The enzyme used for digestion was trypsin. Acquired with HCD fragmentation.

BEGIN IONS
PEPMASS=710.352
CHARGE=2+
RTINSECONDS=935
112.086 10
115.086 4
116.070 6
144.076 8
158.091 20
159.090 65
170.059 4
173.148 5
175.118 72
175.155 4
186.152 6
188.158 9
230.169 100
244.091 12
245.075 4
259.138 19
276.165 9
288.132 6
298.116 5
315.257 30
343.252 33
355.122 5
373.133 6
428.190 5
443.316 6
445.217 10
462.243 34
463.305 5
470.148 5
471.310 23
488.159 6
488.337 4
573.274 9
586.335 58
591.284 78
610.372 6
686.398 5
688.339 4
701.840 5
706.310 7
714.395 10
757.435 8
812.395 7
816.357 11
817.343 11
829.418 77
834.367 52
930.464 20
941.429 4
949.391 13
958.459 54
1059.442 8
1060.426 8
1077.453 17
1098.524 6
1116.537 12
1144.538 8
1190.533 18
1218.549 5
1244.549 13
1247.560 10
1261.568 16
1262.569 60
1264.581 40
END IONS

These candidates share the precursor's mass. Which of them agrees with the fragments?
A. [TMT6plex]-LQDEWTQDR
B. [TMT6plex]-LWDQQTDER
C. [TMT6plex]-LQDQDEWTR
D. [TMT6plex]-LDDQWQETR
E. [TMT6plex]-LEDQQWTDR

C, namely [TMT6plex]-LQDQDEWTR. The counts of b and y ions that match are 7 for A, 4 for B, 15 for C, 5 for D and 3 for E.

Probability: 99%
Interpreted peaks: cleaved tag at 230.169; y4 at 591.284; b5 at 829.418; y1 at 175.118; imm. W at 159.090; b3 at 586.335; b6 at 958.459; y6 at 834.367; y3 at 462.243; b1 at 343.252; a1 at 315.257; b2 at 471.310; y1-17 at 158.091; a6 at 930.464; y2-17 at 259.138; y8 at 1077.453; y7 at 949.391; a7 at 1116.537; internal QD at 244.091; y6-17 at 817.343; y6-18 at 816.357; b4 at 714.395; imm. R-17 at 112.086; y3-17 at 445.217; y2 at 276.165; y4-18 at 573.274; b7 at 1144.538; y8-17 at 1060.426; y8-18 at 1059.442; y5 at 706.310; b5-17 at 812.395; internal QDE at 373.133; internal WT at 288.132; a2 at 443.316; internal DQDE at 488.159; a4 at 686.398; internal QDE-18 at 355.122; precursor-17(2+) at 701.840; b6-17 at 941.429; internal DE at 245.075